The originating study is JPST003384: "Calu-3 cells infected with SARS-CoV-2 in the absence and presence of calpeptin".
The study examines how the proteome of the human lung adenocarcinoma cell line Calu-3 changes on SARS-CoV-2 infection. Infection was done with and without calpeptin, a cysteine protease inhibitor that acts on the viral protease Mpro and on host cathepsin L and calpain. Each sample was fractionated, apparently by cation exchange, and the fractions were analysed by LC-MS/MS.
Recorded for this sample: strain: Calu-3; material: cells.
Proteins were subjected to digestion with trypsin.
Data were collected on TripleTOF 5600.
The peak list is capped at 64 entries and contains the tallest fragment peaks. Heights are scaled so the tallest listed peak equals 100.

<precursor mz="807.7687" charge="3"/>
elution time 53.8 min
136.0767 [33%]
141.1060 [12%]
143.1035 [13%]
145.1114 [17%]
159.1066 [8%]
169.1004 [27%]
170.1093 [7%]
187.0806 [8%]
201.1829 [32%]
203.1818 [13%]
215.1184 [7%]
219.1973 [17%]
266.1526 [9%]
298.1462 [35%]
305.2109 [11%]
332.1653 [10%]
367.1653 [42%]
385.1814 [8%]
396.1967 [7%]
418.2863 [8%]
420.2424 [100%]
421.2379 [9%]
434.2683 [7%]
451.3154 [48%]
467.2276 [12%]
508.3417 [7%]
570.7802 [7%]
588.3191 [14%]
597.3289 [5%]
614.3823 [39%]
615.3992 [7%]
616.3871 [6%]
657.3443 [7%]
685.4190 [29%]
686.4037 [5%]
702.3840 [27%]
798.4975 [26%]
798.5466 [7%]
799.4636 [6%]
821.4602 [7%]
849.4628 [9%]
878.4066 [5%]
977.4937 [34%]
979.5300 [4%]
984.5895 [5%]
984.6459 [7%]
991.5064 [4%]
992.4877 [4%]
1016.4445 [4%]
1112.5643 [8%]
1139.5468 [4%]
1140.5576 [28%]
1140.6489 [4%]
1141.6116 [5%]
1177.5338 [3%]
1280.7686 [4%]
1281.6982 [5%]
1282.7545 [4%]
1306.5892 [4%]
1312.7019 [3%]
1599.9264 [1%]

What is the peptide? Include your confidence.
(itraq8)-DPANFQYPAESVLAYK(itraq8)
Probability: 99%

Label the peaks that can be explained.
y1+ at 451.3154; y2+ at 614.3823; y3+ at 685.4190; y4+ at 798.4975; y6+ at 984.5895; b1+ at 420.2424; b3+ at 588.3191; b4+ at 702.3840; b6+ at 977.4937; b7+ at 1140.5576; a7+ at 1112.5643; imm(Y) at 136.0767; intact tag at 305.2109

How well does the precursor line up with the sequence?
With a calculated m/z of 807.7685, the error comes to +0.2 ppm.

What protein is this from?
NAD(P)H dehydrogenase [quinone] 1 (NQO1, P15559), residues 62 to 77.

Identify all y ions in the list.
y1, y2, y3, y4 and y6.